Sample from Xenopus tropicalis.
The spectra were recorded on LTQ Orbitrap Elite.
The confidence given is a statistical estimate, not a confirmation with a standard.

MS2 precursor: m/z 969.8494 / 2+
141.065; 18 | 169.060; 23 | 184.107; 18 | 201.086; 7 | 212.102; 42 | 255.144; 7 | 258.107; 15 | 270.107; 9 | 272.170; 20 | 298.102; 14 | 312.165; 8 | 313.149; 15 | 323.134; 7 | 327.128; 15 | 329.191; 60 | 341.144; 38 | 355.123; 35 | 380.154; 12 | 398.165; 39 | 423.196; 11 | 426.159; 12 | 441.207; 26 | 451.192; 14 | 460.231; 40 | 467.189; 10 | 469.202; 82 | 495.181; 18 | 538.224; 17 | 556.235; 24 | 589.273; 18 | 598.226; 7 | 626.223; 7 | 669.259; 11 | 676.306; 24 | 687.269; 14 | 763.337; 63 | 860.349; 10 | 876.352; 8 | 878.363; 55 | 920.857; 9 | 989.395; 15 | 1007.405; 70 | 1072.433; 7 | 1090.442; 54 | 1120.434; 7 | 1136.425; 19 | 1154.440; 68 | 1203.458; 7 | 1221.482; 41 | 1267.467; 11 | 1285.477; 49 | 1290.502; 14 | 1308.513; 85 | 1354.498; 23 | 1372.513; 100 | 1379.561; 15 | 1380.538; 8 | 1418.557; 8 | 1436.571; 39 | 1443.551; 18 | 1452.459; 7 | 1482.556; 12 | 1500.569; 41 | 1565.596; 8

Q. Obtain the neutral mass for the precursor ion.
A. In daltons, 1937.684, from (m/z − 1.00728) × 2.

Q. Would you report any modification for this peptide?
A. Yes - phosphorylation on S2 and oxidation on M9.

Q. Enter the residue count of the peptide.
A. Residues: 18.

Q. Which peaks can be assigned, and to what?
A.
ion	m/z
b2-H3PO4	141.065
int(AE)	201.086
b3-H3PO4	212.102
y2-NH3	255.144
int(AEG)	258.107
y2	272.170
y3-NH3	312.165
y3	329.191
b4-H3PO4	341.144
b5-H3PO4	398.165
y4	460.231
b6-H3PO4	469.202
b7-H3PO4	556.235
y5	589.273
y6	676.306
b8-H3PO4	687.269
y7	763.337
y8-H2O	860.349
y8	878.363
precursor-H3PO4++	920.857
y9-H2O	989.395
y9	1007.405
y10-CH4SO	1090.442
y10-H2O	1136.425
y10	1154.440
y11-CH4SO	1221.482
y11-H2O	1267.467
y11	1285.477
y12-CH4SO	1308.513
y12-H2O	1354.498
y12	1372.513
y13-CH4SO	1379.561
y14-CH4SO	1436.571
y13	1443.551
y14-H2O	1482.556
y14	1500.569
y15-CH4SO	1565.596

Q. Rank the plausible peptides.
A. AS[Phospho]AEGASMM[Oxidation]EDSSEMGPR, 99%